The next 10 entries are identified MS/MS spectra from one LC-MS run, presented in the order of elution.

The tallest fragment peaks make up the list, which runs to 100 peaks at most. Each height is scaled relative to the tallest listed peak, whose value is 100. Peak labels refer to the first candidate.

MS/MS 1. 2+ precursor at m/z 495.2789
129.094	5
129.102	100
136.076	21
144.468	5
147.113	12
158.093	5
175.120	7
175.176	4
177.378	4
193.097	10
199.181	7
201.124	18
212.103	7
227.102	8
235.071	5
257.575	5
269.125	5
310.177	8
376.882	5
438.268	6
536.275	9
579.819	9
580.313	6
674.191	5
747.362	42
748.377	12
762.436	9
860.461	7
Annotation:
y1-18: 129.102
imm. Y: 136.076
y1: 147.113
y2: 310.177
y4: 536.275
y6: 747.362
y7: 860.461
Shortlist:
- KIPNPEYK via the M+1 peak - 99%
Chemical formula: C46H73N11O13 | Monoisotopic mass: 987.5389 Da | Intensity explained: 57% | Stretches of unproven order: P3-N4, P5-E6

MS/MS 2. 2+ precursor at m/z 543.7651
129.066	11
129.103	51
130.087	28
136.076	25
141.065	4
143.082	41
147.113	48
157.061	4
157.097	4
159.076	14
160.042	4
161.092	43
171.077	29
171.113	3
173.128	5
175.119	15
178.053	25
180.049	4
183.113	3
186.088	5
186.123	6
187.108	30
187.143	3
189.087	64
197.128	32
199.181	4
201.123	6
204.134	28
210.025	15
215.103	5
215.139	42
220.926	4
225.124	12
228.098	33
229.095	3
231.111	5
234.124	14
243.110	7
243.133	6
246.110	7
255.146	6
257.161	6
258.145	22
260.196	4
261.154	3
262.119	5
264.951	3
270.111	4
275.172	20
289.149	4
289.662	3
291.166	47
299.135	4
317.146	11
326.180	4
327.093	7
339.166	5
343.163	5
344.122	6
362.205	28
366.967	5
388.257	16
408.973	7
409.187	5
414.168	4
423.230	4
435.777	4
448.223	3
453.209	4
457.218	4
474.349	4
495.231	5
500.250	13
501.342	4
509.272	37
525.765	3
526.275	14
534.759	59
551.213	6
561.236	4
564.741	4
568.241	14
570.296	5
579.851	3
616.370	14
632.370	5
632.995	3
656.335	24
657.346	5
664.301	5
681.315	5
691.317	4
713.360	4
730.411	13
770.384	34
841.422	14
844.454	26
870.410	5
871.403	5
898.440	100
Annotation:
GA internal: 129.066
y1-18: 129.103
y1-17: 130.087
TG-18 internal: 141.065
y1: 147.113
TG internal: 159.076
a2: 161.092
b2-18: 171.077
AN internal: 186.088
y2-18: 186.123
y2-17: 187.108
b2: 189.087
y2: 204.134
b3-18: 228.098
NF-28 internal: 234.124
GAN internal: 243.110
b3: 246.110
NF internal: 262.119
a4: 289.149
y3: 291.166
b4-18: 299.135
b4: 317.146
y4: 362.205
NFF internal: 409.187
b5-17: 414.168
y10^2+: 500.250
y5: 509.272
parent-18^2+: 534.759
b6-17: 561.236
y6: 656.335
y7: 770.384
y8: 841.422
y9: 898.440
Shortlist:
- STGANFFASGK - 99%
Chemical formula: C48H71N13O16 | Monoisotopic mass: 1085.5142 Da | Intensity explained: 59% | Stretches of unproven order: none

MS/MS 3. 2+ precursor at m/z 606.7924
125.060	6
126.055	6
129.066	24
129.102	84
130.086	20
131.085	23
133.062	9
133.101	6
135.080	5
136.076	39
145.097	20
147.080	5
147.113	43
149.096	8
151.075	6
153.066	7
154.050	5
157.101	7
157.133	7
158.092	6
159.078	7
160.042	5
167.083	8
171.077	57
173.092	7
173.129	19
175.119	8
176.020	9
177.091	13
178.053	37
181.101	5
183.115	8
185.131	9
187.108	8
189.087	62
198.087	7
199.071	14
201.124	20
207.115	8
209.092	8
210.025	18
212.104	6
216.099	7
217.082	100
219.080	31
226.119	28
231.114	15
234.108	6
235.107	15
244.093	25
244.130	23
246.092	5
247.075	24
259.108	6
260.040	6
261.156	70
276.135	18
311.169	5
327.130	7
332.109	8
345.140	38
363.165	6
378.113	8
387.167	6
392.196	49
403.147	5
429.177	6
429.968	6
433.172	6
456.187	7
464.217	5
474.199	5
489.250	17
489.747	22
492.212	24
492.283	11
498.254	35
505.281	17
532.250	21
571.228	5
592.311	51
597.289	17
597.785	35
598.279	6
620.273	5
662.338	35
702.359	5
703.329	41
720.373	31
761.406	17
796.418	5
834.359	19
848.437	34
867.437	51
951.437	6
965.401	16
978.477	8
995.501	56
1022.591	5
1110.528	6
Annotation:
y1-18: 129.102
y1-17: 130.086
y1: 147.113
SL-28 internal: 173.129
a2: 189.087
QS-18 internal: 198.087
b2-18: 199.071
SL internal: 201.124
QS internal: 216.099
b2: 217.082
DQ internal: 244.093
y2-17: 244.130
MN internal: 246.092
y2: 261.156
QF internal: 276.135
b3-18: 327.130
b3: 345.140
FQS internal: 363.165
y3: 392.196
a4: 464.217
b4-18: 474.199
y8-18^2+: 489.250
y8-17^2+: 489.747
b4: 492.212
y8^2+: 498.254
y4: 505.281
y5: 592.311
parent-18^2+: 597.289
parent-17^2+: 597.785
b5: 620.273
y6-18: 702.359
y6: 720.373
y7: 867.437
b8: 951.437
y8-17: 978.477
y8: 995.501
y9: 1110.528
Shortlist:
- TDQFQSLMNK via the M+1 peak - 99%
Chemical formula: C51H82N14O18S | Monoisotopic mass: 1210.5652 Da | Intensity explained: 55% | Stretches of unproven order: none

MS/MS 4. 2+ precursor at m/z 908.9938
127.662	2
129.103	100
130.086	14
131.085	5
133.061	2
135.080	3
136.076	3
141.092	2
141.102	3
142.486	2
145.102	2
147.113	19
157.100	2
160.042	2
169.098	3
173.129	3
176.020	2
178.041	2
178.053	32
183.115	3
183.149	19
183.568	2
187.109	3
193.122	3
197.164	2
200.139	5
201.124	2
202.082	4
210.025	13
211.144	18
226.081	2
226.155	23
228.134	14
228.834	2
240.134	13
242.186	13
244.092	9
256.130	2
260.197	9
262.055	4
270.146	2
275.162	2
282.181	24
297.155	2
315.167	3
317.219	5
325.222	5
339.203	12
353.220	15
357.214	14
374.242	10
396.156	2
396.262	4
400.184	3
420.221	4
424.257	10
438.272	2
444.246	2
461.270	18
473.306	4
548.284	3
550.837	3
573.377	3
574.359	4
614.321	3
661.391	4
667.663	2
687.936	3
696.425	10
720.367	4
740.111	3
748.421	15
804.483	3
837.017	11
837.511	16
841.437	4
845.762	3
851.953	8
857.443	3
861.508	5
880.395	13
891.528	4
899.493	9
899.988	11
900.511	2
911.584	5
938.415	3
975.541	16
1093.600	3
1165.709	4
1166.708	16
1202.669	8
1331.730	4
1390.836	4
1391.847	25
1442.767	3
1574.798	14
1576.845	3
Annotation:
y1-18: 129.103
y1-17: 130.086
y1: 147.113
b2: 242.186
y2: 260.197
NLS-18 internal: 297.155
NLS internal: 315.167
b3-18: 339.203
b3: 357.214
y3: 374.242
y4-17: 444.246
y4: 461.270
y5: 574.359
b5: 614.321
y6: 661.391
y7: 748.421
b7: 841.437
y15^2+: 851.953
y8: 861.508
parent-18^2+: 899.493
parent-17^2+: 899.988
y9: 975.541
y11: 1202.669
y12: 1331.730
b13: 1442.767
y14: 1574.798
Shortlist:
- IKDQENLNLSSLSNIK via the M+1 peak - 99%
Chemical formula: C77H134N22O28 | Monoisotopic mass: 1814.9738 Da | Intensity explained: 42% | Stretches of unproven order: N6-L7

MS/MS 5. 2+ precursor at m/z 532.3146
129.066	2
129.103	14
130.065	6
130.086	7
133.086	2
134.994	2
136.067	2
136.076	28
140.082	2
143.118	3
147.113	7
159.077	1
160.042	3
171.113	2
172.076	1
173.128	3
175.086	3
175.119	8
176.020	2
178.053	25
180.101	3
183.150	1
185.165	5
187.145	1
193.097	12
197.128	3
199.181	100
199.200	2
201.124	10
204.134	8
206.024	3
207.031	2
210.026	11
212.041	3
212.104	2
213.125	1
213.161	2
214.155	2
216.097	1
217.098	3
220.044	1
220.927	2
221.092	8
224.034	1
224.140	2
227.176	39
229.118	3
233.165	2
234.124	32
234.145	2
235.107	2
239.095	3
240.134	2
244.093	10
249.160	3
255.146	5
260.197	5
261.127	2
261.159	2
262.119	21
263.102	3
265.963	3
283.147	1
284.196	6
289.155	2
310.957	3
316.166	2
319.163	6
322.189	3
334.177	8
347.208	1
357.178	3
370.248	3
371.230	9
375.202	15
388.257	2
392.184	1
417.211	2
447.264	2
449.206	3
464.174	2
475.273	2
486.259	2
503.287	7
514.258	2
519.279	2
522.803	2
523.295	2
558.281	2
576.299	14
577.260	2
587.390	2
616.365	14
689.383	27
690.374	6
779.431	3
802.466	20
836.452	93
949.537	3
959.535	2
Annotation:
y1-18: 129.103
y1-17: 130.086
imm. Y: 136.076
IG-28 internal: 143.118
y1: 147.113
IG internal: 171.113
GY-28 internal: 193.097
a2: 199.181
ID-28 internal: 201.124
DQ-28 internal: 216.097
GY internal: 221.092
b2: 227.176
ID internal: 229.118
DQ internal: 244.093
y2: 260.197
b3: 284.196
IGY internal: 334.177
IDQ internal: 357.178
y3-18: 370.248
y3-17: 371.230
y3: 388.257
YID internal: 392.184
b4: 447.264
GYID internal: 449.206
y8^2+: 475.273
y4-17: 486.259
y4: 503.287
parent-18^2+: 522.803
parent-17^2+: 523.295
y5: 616.365
y6: 779.431
y7: 836.452
y8: 949.537
Shortlist:
- LIGYIDQIK via the M+1 peak - 99%
Chemical formula: C50H83N11O14 | Monoisotopic mass: 1061.6121 Da | Intensity explained: 57% | Stretches of unproven order: none

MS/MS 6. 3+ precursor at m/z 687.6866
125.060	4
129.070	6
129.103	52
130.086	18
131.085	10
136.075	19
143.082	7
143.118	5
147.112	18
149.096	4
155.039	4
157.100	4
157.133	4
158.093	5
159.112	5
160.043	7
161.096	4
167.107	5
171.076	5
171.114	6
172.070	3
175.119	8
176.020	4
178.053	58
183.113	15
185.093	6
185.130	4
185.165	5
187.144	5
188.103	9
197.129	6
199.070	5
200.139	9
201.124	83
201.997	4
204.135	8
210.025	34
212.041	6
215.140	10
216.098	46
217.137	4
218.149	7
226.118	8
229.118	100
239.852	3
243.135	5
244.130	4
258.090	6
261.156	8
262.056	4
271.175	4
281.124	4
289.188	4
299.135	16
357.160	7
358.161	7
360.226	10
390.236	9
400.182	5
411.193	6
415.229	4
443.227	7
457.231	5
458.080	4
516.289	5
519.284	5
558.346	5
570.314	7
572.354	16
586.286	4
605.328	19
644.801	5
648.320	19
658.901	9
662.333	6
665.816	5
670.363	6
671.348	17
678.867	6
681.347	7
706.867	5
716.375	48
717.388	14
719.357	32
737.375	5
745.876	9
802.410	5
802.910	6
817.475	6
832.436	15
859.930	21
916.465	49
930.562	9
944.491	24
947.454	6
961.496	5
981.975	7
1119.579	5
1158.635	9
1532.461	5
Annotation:
y1-18: 129.103
y1-17: 130.086
y1: 147.112
y2-18: 200.139
a2: 201.124
y2: 218.149
TAA-18 internal: 226.118
b2: 229.118
TAA internal: 244.130
y3-18: 271.175
y3: 289.188
ELD internal: 358.161
y4: 390.236
KSAQ internal: 415.229
b4: 457.231
y5: 519.284
b5: 570.314
y6: 648.320
b12-18^2+: 662.333
b12^2+: 671.348
y13^2+: 681.347
b13^2+: 706.867
y7: 719.357
y14^2+: 745.876
y15^2+: 802.410
y15^2+ 13C: 802.910
y8: 832.436
y16^2+: 859.930
y17^2+: 916.465
Shortlist:
- VELDLEDKSAQLAEETAAK via the M+1 peak - 99%
Chemical formula: C87H146N22O35 | Monoisotopic mass: 2059.0321 Da | Intensity explained: 45% | Stretches of unproven order: V1-E2, D7-Q11

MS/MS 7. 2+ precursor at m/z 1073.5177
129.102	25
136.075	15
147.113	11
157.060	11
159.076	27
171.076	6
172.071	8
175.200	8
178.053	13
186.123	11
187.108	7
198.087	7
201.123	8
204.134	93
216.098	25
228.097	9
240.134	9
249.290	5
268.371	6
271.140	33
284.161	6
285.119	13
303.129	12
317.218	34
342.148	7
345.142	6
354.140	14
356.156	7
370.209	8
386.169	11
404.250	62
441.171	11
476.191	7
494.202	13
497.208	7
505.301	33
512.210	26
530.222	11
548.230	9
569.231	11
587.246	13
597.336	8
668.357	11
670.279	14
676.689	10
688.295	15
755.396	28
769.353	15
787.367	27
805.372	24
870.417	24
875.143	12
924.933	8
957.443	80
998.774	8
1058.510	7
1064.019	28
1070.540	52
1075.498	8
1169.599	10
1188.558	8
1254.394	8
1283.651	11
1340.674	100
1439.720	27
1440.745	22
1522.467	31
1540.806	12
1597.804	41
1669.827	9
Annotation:
y1-18: 129.102
imm. Y: 136.075
y1: 147.113
b2: 159.076
GN internal: 172.071
y2-18: 186.123
y2-17: 187.108
b3-18: 198.087
TV internal: 201.123
y2: 204.134
b3: 216.098
VGN internal: 271.140
b4-18: 285.119
b4: 303.129
y3: 317.218
VGNV internal: 370.209
y4: 404.250
y5: 505.301
b7-18: 530.222
b7: 548.230
b8-18: 587.246
y6: 668.357
b9-18: 688.295
y7: 755.396
b10-18: 787.367
b10: 805.372
y8: 870.417
y9: 957.443
parent-18^2+: 1064.019
y10: 1070.540
b13: 1075.498
y11: 1169.599
y12: 1283.651
y13: 1340.674
y14: 1439.720
y15: 1540.806
y16: 1597.804
Shortlist:
- TGGSSSAGTVGNVISDSYTSIGK via the M+1 peak - 99%
Chemical formula: C88H145N25O37 | Monoisotopic mass: 2144.0233 Da | Intensity explained: 73% | Stretches of unproven order: T1-G2, S5-A7

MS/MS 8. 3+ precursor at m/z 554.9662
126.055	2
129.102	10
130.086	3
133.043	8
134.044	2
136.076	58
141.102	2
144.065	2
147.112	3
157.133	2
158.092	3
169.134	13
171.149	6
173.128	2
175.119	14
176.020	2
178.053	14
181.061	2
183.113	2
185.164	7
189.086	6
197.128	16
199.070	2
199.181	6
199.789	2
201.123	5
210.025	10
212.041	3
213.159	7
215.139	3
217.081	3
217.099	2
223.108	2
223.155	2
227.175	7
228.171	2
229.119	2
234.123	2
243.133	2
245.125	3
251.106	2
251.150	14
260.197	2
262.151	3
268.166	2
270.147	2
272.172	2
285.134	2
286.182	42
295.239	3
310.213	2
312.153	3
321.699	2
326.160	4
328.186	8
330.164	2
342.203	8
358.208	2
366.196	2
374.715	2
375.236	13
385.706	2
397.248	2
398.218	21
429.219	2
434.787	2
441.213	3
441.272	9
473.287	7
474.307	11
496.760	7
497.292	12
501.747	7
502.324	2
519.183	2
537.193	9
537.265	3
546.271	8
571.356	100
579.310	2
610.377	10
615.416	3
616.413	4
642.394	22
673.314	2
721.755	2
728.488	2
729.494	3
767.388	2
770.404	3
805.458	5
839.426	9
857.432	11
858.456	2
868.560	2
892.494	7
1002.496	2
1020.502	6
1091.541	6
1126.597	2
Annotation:
imm. C(cam): 133.043
imm. C(cam) 13C: 134.044
imm. Y: 136.076
y1-17: 158.092
PV-28 internal: 169.134
IS-28 internal: 173.128
y1: 175.119
IS-18 internal: 183.113
VL-28 internal: 185.164
PV internal: 197.128
IS internal: 201.123
VL internal: 213.159
a2: 223.155
y2-17: 245.125
b2: 251.150
y2: 262.151
APV internal: 268.166
HF internal: 285.134
y5^2+: 286.182
PVI internal: 310.213
y6^2+: 321.699
y3-17: 358.208
y3: 375.236
b6^2+: 385.706
PVIS internal: 397.248
b3: 398.218
b7^2+: 429.219
y4: 474.307
b4: 497.292
b8-18^2+: 501.747
b9-18^2+: 537.265
b9^2+: 546.271
y5: 571.356
b5: 610.377
y6: 642.394
b6: 770.404
y7: 805.458
b7-18: 839.426
b7: 857.432
y8: 892.494
b8-18: 1002.496
b8: 1020.502
b9: 1091.541
Shortlist:
- LHFVLC[Carbamidomethyl]SYAPVISR via the M+1 peak - 99%
Chemical formula: C77H120N20O19S | Monoisotopic mass: 1660.8759 Da | Intensity explained: 70% | Stretches of unproven order: L1-H2

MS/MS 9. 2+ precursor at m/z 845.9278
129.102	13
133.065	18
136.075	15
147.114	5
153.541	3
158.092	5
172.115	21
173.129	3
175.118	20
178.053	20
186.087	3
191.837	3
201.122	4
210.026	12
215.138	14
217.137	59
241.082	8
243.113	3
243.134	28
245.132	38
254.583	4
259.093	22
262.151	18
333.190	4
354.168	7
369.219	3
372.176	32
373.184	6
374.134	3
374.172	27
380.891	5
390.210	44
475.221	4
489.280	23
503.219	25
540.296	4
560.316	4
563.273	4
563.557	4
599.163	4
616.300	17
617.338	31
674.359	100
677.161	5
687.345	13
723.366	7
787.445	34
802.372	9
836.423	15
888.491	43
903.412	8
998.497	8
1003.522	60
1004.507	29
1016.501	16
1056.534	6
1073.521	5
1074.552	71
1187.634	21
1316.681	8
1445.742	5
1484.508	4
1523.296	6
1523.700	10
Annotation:
y1-17: 158.092
y1: 175.118
GGA internal: 186.087
TL internal: 215.138
a2: 217.137
EE-18 internal: 241.082
LE internal: 243.134
b2: 245.132
EE internal: 259.093
y2: 262.151
y3: 333.190
LEE-18 internal: 354.168
LEE internal: 372.176
y4-17: 373.184
b3: 374.172
y4: 390.210
a4: 475.221
y5: 489.280
b4: 503.219
y6: 560.316
b5: 616.300
y7: 617.338
y8: 674.359
b6: 687.345
y15^2+: 723.366
y9: 787.445
b7: 802.372
parent-18^2+: 836.423
y10: 888.491
b8: 903.412
b9-18: 998.497
y11: 1003.522
b9: 1016.501
y12-18: 1056.534
b10: 1073.521
y12: 1074.552
y13: 1187.634
y14: 1316.681
y15: 1445.742
Shortlist:
- MLEELADTLGGAVGASR via the M+1 peak - 99%
Chemical formula: C70H120N20O26S | Monoisotopic mass: 1688.8403 Da | Intensity explained: 81% | Stretches of unproven order: M1-L2

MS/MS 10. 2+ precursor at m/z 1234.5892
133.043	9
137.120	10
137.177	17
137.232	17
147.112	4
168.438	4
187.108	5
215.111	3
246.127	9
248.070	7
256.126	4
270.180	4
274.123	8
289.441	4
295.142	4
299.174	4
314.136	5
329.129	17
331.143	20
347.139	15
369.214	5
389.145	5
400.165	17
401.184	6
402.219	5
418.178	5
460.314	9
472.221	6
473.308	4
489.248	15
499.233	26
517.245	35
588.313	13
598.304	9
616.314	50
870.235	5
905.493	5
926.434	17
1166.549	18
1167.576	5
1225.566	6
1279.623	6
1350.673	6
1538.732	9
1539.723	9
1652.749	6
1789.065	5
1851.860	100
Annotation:
imm. C(cam): 133.043
y1: 147.112
b2: 187.108
C[Carbamidomethyl]L-28 internal: 246.127
SC[Carbamidomethyl] internal: 248.070
LGV internal: 270.180
C[Carbamidomethyl]L internal: 274.123
PTD internal: 314.136
b3-18: 329.129
C[Carbamidomethyl]LG internal: 331.143
b3: 347.139
SWD internal: 389.145
SC[Carbamidomethyl]LG internal: 418.178
y4: 460.314
a5: 489.248
b5-18: 499.233
b5: 517.245
a6: 588.313
b6-18: 598.304
b6: 616.314
y17^2+: 926.434
y10: 1166.549
parent-17^2+: 1225.566
y12: 1350.673
y14: 1538.732
y14 13C: 1539.723
y17: 1851.860
Shortlist:
- VSC[Carbamidomethyl]LGVPTDGMALC[Carbamidomethyl]TGSWDSLLK via the M+1 peak - 90%
Chemical formula: C105H171N27O35S3 | Monoisotopic mass: 2466.1593 Da | Intensity explained: 75% | Stretches of unproven order: V1-S2, L4-G5, P7-D9, G10-M11, A12-L13, C14-D19, S20-L22

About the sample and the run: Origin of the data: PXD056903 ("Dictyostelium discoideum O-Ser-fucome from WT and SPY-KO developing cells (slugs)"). Taxon: Dictyostelium discoideum. Sample details: strain: AX3; genotype: wild type; treatment: immunoprecipitation with anti-O-Ser-fucose antibody; extract: anti-FOS immunoprecipitate. Protein digestion was performed with trypsin. These are HCD spectra acquired on Q Exactive Plus.